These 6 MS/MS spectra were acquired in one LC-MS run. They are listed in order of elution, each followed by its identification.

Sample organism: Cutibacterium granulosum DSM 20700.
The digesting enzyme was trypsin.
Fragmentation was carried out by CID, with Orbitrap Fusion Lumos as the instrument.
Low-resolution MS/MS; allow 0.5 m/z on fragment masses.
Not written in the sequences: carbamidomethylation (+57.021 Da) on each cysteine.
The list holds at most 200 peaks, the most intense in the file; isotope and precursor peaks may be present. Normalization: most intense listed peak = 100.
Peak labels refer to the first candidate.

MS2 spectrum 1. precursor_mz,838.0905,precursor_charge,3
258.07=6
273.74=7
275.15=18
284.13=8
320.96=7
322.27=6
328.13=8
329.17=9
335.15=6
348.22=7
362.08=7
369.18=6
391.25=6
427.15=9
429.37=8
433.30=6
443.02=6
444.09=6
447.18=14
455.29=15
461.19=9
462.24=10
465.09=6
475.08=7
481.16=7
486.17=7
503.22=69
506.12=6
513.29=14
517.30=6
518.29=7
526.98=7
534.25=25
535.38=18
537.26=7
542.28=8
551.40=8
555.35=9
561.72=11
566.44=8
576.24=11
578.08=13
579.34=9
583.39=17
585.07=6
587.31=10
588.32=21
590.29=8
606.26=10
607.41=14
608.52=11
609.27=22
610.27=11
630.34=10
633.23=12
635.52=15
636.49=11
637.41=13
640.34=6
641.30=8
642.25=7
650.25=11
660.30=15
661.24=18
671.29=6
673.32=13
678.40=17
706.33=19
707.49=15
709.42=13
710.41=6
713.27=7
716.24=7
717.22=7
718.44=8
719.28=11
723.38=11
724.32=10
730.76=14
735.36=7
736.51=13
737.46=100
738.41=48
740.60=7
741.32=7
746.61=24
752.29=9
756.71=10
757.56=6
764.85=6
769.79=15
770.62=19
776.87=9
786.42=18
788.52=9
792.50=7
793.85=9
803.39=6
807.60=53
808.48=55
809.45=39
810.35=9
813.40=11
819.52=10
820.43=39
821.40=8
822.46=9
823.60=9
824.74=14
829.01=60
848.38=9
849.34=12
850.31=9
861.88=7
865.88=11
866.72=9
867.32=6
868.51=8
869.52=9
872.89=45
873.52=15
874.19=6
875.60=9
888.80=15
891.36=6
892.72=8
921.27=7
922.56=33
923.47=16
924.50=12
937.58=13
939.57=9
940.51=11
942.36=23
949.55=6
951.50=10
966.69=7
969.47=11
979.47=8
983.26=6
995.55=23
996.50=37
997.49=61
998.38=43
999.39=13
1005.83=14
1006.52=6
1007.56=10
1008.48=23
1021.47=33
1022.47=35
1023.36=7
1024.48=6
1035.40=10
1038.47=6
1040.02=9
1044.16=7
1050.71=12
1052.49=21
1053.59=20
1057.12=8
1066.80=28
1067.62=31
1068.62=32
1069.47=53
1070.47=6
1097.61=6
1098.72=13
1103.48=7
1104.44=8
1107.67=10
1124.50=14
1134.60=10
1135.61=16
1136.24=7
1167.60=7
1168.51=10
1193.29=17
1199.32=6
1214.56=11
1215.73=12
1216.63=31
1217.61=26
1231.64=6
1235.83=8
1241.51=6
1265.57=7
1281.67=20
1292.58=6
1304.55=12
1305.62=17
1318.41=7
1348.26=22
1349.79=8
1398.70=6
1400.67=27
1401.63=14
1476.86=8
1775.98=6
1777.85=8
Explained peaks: y2 at 335.15, y4 at 503.22, b10 2+ at 526.98, b6-NH3 at 566.44, b6 at 583.39, y5 at 640.34, y6 at 737.46, y6 M+1 at 738.41, b14 2+ at 746.61, y14 2+ at 788.52, y7 at 808.48, y16 2+ at 872.89, b17 2+ at 888.80, y8 at 922.56, y8 M+1 at 923.47, b9 at 937.58, b19-H2O 2+ at 996.50, b19 2+ at 1005.83, y9 at 1021.47, y10 at 1134.60, b11 at 1167.60, y11 at 1231.64, b12 at 1281.67, b17 at 1775.98
Candidate: KVQAGVWPADDNPLVNAPHPACR - very strong
Measured neutral mass: 2511.250 Da

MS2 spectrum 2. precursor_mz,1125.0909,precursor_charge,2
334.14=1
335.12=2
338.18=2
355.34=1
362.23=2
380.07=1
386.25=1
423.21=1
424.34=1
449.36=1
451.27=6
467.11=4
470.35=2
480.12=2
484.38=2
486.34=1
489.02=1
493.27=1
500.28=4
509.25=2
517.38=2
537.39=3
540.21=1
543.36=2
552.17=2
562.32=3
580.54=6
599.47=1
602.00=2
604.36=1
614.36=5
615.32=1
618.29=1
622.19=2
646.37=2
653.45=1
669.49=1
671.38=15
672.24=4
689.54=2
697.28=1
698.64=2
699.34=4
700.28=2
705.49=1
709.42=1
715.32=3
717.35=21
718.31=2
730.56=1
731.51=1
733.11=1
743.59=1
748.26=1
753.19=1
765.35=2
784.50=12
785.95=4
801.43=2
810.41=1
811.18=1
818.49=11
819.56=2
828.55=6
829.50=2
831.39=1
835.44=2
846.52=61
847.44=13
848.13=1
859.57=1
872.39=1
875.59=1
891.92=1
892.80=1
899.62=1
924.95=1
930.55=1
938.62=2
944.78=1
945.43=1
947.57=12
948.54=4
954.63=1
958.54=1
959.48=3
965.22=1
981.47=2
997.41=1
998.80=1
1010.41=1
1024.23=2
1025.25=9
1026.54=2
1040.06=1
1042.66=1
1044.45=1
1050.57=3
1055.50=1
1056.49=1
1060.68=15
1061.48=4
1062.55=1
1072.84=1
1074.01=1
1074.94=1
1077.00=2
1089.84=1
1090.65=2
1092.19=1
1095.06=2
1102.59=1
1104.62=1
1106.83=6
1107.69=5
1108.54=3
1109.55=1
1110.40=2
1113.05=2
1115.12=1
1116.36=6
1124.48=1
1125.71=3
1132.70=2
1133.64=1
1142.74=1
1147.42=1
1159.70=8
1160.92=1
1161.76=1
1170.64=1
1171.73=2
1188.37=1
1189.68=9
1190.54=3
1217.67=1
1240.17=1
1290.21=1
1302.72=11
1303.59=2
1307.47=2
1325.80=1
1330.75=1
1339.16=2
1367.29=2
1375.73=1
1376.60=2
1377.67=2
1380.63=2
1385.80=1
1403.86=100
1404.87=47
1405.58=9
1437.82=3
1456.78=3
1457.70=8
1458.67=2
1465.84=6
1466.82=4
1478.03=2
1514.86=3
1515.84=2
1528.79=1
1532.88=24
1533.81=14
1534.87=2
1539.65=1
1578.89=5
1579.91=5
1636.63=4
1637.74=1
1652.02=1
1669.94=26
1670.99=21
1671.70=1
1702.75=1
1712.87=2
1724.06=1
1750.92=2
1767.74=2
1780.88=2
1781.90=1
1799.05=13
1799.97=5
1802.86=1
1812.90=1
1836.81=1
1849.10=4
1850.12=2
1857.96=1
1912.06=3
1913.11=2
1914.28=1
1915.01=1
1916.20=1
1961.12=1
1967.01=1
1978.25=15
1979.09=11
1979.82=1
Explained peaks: b3 at 338.18, b4 at 451.27, y4 at 500.28, b5-H2O at 562.32, y5 at 614.36, y5 M+1 at 615.32, y6 at 671.38, y6 M+1 at 672.24, a6 at 689.54, b6-H2O at 699.34, b6-H2O M+1 at 700.28, b6 at 717.35, b6 M+1 at 718.31, y7 at 784.50, a7 at 818.49, b7-H2O at 828.55, b7-H2O M+1 at 829.50, y14 2+ at 835.44, b7 at 846.52, b7 M+1 at 847.44, y8 at 947.57, y8 M+1 at 948.54, y17 2+ at 1025.25, y9 at 1060.68, y9 M+1 at 1061.48, precursor-H2O 2+ at 1116.36, y10 at 1159.70, b10 at 1189.68, b10 M+1 at 1190.54, b11 at 1302.72, b11 M+1 at 1303.59, y12 at 1403.86, y12 M+1 at 1404.87, a12 at 1437.82, b12 at 1465.84, b12 M+1 at 1466.82, y13-H2O at 1514.86, y13 at 1532.88, y13 M+1 at 1533.81, b13 at 1578.89, b13 M+1 at 1579.91, y14 at 1669.94, y14 M+1 at 1670.99, y15 at 1799.05, y15 M+1 at 1799.97, b16 at 1849.10, b16 M+1 at 1850.12, y16 at 1912.06, y16 M+1 at 1913.11, b17 at 1978.25, b17 M+1 at 1979.09
Candidate: LSHLEHEPFVLYLGNVEPR - very strong
Measured neutral mass: 2248.167 Da

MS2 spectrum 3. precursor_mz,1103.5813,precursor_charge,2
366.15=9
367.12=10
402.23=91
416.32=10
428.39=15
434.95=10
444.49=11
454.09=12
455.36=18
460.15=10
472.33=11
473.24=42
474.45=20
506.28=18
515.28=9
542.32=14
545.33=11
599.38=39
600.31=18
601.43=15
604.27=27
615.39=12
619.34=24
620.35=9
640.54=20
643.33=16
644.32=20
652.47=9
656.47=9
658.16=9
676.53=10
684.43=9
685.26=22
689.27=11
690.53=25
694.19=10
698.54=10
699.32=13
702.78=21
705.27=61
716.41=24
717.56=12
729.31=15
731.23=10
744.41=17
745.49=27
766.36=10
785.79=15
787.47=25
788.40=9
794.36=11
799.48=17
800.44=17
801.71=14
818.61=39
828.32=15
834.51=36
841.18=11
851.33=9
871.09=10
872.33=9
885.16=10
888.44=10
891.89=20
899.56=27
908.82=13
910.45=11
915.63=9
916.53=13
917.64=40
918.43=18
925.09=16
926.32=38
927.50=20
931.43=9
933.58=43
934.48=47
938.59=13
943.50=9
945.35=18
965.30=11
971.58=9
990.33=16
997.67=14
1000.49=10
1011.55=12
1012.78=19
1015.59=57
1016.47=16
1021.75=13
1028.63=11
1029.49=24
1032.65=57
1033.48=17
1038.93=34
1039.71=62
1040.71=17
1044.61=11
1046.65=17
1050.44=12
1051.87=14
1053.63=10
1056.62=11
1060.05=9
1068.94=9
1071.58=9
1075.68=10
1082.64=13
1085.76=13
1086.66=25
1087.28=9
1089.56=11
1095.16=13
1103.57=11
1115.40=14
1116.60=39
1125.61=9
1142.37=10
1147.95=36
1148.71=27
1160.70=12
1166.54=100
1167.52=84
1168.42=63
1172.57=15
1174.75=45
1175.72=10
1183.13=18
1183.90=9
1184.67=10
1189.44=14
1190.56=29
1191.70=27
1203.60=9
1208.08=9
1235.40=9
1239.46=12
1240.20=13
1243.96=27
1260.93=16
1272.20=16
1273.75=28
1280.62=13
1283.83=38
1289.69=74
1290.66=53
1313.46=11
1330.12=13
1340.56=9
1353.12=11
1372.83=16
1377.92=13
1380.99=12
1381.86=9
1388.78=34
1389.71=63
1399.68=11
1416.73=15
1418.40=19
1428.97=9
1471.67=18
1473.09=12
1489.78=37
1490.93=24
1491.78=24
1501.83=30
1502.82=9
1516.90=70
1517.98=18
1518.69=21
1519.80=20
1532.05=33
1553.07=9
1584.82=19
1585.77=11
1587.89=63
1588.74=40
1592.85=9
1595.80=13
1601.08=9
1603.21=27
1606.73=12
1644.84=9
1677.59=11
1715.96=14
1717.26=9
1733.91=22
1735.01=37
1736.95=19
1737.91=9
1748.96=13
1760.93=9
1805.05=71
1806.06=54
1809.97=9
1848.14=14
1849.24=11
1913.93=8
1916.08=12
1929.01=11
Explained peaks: y4 at 402.23, b4-NH3 or y5-H2O at 455.36, b4 at 472.33, y5 at 473.24, b6 at 690.53, b7 at 818.61, y8 at 834.51, b8-H2O at 899.56, y9-NH3 at 916.53, b8 at 917.64, y9 at 933.58, b9-NH3 at 1015.59, b9-NH3 M+1 at 1016.47, y10-H2O at 1028.63, b9 at 1032.65, b9 M+1 at 1033.48, y10 at 1046.65, b10 at 1160.70, y11 at 1174.75, y11 M+1 at 1175.72, b11 at 1273.75, y12 at 1289.69, y12 M+1 at 1290.66, b12 at 1372.83, y13 at 1388.78, b13 at 1501.83, b13 M+1 at 1502.82, y14 at 1516.90, y14 M+1 at 1517.98, y15 at 1587.89, y15 M+1 at 1588.74, b15-H2O at 1715.96, b15 at 1733.91, y16 at 1735.01, b16 at 1805.05, b16 M+1 at 1806.06, y17 at 1848.14, y17 M+1 at 1849.24
Candidate: TKELFAQVDQIVETMAPTGK - very strong
Measured neutral mass: 2205.148 Da

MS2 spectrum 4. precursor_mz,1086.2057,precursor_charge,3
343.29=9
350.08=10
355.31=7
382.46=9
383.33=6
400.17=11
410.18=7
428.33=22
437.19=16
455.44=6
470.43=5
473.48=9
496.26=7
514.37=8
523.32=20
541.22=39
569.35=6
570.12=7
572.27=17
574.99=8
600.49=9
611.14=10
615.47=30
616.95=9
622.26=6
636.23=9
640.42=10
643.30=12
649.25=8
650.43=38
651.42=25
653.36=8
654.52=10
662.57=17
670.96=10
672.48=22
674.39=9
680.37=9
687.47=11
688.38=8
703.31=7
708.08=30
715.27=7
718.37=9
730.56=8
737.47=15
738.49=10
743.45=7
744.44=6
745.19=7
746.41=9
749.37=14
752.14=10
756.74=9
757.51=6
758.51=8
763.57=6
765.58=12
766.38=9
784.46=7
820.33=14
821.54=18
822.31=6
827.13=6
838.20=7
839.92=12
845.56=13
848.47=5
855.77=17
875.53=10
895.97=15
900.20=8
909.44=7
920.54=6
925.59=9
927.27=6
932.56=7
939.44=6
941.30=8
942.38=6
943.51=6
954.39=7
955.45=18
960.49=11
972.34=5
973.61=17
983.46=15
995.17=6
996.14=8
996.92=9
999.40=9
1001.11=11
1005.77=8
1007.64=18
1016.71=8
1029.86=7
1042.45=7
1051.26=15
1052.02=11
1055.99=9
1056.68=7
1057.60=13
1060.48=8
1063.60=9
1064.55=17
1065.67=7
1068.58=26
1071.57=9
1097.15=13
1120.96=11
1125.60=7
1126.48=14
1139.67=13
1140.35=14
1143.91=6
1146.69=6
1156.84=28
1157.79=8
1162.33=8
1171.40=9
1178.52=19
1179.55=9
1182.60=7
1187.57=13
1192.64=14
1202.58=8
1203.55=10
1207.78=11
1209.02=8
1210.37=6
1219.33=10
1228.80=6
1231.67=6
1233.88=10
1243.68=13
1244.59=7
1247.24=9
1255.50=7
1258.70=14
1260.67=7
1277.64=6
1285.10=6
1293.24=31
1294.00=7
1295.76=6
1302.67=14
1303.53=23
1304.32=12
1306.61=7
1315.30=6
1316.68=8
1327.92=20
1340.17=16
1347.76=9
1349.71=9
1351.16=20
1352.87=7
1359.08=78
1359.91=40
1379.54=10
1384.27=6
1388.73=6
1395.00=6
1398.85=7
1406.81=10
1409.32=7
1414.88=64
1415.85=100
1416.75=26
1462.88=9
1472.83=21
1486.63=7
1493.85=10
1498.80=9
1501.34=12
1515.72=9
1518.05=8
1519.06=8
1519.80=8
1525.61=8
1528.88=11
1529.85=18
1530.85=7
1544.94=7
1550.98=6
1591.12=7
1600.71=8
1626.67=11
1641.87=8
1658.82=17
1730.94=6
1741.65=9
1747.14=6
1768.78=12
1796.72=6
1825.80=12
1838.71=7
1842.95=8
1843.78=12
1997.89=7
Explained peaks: b5 at 428.33, y4 at 514.37, b6-H2O at 523.32, b6 at 541.22, y5 at 615.47, b7-H2O at 654.52, b7 at 672.48, y12 2+ at 708.08, y6 at 730.56, y13 2+ at 765.58, y7 at 845.56, y8 at 960.49, y17 2+ at 1007.64, y18 2+ at 1051.26, y29 3+ or a11 at 1057.60, b12-NH3 at 1139.67, b12 at 1156.84, b12 M+1 at 1157.79, y10 at 1202.58, b13 at 1243.68, b13 M+1 at 1244.59, y23 2+ at 1293.24, y24 2+ at 1359.08, b14-H2O at 1388.73, b14 at 1406.81, y12 at 1414.88, y13 at 1529.85, y13 M+1 at 1530.85, y14 at 1600.71, b18 at 1842.95
Candidate: SGGLLIMNDALASYHLADPDNQDDDTLIIR - strong
Measured neutral mass: 3255.595 Da

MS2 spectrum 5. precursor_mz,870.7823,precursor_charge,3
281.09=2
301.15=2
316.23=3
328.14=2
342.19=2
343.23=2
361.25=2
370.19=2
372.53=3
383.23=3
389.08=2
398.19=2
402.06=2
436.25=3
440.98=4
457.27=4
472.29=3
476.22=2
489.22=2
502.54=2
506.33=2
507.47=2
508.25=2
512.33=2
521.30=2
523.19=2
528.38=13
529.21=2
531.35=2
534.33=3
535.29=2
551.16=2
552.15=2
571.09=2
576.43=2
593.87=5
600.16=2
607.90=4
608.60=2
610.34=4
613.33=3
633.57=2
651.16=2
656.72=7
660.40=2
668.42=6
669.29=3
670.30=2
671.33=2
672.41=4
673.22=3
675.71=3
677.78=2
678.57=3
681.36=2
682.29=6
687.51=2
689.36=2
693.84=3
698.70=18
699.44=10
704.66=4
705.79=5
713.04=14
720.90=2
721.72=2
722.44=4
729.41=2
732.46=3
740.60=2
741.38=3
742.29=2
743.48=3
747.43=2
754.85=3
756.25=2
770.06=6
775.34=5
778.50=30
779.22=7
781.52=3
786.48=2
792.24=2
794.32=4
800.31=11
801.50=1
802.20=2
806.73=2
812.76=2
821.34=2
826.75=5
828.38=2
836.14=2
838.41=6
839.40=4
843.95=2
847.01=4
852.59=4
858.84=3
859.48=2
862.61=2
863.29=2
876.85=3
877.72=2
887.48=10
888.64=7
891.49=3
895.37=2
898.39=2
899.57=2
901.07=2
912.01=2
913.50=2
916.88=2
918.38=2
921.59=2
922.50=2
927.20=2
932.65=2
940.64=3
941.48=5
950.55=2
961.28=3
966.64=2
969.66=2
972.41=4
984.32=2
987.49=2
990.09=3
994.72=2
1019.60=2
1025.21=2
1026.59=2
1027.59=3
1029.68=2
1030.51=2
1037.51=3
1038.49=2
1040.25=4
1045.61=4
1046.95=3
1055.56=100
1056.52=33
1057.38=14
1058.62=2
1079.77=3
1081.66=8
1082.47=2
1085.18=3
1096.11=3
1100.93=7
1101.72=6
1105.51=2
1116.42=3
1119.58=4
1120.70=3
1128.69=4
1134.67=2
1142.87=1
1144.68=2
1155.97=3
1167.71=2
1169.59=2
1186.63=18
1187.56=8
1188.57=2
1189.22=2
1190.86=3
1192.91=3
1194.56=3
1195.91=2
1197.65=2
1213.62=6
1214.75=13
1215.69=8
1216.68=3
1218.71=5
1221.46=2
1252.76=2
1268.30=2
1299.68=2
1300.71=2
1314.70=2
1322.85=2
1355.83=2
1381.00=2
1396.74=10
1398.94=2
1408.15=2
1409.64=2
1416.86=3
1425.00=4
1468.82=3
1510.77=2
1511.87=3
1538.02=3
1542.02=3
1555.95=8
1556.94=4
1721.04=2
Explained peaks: y4 at 436.25, y10 2+ at 528.38, b5 at 534.33, y13 2+ at 698.70, b14 2+ at 713.04, y6 at 743.48, b15 2+ at 778.50, y7 at 800.31, y8 at 887.48, y9-NH3 at 941.48, b10 at 1029.68, y10-H2O at 1037.51, y10 at 1055.56, y10 M+1 at 1056.52, y11 at 1186.63, y11 M+1 at 1187.56, b12 at 1214.75, b12 M+1 at 1215.69, b24 2+ at 1218.71, y13 at 1396.74, b14 at 1425.00, b15 at 1555.95, b15 M+1 at 1556.94
Candidate: LAVHLPGLDLANPIMPASGCFGFGR - very strong
Measured neutral mass: 2609.325 Da

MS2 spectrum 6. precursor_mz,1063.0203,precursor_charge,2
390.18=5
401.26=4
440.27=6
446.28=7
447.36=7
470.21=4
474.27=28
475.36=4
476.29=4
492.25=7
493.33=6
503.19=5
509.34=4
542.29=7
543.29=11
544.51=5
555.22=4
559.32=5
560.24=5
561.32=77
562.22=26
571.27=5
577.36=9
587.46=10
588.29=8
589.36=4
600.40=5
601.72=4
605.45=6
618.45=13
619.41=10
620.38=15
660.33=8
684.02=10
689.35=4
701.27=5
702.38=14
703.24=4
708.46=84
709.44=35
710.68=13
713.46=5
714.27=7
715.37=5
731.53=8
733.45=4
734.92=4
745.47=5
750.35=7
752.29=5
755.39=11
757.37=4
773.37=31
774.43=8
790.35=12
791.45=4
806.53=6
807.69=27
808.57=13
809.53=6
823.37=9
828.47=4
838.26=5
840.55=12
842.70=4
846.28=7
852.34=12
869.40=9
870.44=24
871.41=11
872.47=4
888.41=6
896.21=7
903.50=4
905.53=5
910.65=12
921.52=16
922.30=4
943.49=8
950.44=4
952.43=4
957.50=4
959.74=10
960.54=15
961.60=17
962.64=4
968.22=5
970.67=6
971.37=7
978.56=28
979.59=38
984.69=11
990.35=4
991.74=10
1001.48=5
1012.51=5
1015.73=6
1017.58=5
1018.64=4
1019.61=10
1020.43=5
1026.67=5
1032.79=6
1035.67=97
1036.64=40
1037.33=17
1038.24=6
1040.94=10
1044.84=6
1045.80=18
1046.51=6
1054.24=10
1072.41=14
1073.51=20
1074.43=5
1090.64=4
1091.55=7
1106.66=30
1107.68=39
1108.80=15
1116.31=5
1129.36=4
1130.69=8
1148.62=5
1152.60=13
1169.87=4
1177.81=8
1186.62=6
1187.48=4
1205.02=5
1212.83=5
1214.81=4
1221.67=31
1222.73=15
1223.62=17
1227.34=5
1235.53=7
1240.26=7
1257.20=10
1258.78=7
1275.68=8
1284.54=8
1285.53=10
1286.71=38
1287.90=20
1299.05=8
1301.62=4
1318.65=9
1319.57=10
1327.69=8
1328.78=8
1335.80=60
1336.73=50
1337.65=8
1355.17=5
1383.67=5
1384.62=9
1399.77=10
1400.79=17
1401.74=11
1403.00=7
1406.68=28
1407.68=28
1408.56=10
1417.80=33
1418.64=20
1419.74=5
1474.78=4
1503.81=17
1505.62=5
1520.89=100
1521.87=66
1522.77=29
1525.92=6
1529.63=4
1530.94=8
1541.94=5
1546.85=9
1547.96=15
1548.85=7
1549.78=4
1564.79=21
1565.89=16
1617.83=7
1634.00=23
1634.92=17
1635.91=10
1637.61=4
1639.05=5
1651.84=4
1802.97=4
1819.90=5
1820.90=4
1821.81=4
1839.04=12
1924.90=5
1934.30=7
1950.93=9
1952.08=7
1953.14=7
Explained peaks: y3 or b4-H2O at 474.27, b4 at 492.25, y4 at 561.32, y4 M+1 at 562.22, a5 at 577.36, b5-H2O at 587.46, b5 at 605.45, b6-NH3 at 702.38, b6-NH3 M+1 at 703.24, y5 at 708.46, y5 M+1 at 709.44, b7-NH3 at 773.37, b7-NH3 M+1 at 774.43, b7 at 790.35, b7 M+1 at 791.45, y6 at 807.69, y6 M+1 at 808.57, y16 2+ at 910.65, y7 at 921.52, y8-H2O at 960.54, y8 at 978.56, b9-H2O at 1001.48, y9-H2O at 1017.58, b9 at 1019.61, b9 M+1 at 1020.43, y9 at 1035.67, y9 M+1 at 1036.64, precursor-H2O 2+ at 1054.24, b10-NH3 at 1073.51, b10-NH3 M+1 at 1074.43, b10 at 1090.64, y10 at 1106.66, b11-NH3 at 1130.69, b12-H2O at 1186.62, y11 at 1221.67, y11 M+1 at 1222.73, b13-NH3 at 1301.62, b13 at 1318.65, y12 at 1335.80, y12 M+1 at 1336.73, b14-H2O at 1399.77, b14-NH3 at 1400.79, b14-NH3 M+1 at 1401.74, y13 at 1406.68, y13 M+1 at 1407.68, b14 at 1417.80, b14 M+1 at 1418.64, y14-NH3 at 1503.81, y14 at 1520.89, y14 M+1 at 1521.87, b15-H2O at 1546.85, b15 at 1564.79, b15 M+1 at 1565.89, y15 at 1634.00, y15 M+1 at 1634.92, b16 at 1651.84, y16-NH3 at 1802.97, b18 at 1950.93, b18 M+1 at 1952.08
Candidate: GFTWINANDAGGNVFSWLR - very strong
Measured neutral mass: 2124.026 Da